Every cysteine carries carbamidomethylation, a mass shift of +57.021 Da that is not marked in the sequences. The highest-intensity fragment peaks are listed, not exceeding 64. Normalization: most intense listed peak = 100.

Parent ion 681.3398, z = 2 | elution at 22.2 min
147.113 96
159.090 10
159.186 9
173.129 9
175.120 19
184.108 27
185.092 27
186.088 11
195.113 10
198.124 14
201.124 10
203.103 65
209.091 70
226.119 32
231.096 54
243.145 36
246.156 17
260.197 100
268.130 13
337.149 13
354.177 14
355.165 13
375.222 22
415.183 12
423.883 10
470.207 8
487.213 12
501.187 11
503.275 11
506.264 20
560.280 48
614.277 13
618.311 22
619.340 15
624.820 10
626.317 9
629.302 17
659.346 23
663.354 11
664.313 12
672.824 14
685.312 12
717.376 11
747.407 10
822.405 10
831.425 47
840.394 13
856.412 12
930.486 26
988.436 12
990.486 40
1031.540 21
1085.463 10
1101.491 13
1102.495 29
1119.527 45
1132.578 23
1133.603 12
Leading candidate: NKEDQQIMDIK (firm)
Modified residues: none | Molecular formula: C56H96N16O21S | Monoisotopic mass: 1360.6657 Da | Error: -0.5 ppm | Intensity explained: 43% | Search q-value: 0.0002 | Precursor neutral mass: 1360.665 Da
Fragment ions: y1 147.11, y2 260.20, y3 375.22, y4 506.26, y5 619.34, y6 747.41, y8 990.49, y9 1119.53, y9++ 560.28, b2 243.15, b4 487.21, b7 856.41, b9 1102.50, b2-NH3 226.12, b3-H2O 354.18, b3-NH3 355.17, b9-NH3 1085.46, precursor-NH3++ 672.82

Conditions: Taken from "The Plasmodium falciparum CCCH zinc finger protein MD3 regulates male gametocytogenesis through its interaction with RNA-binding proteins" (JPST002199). Digestion of the proteins employed trypsin. The experiment used HCD for fragmentation.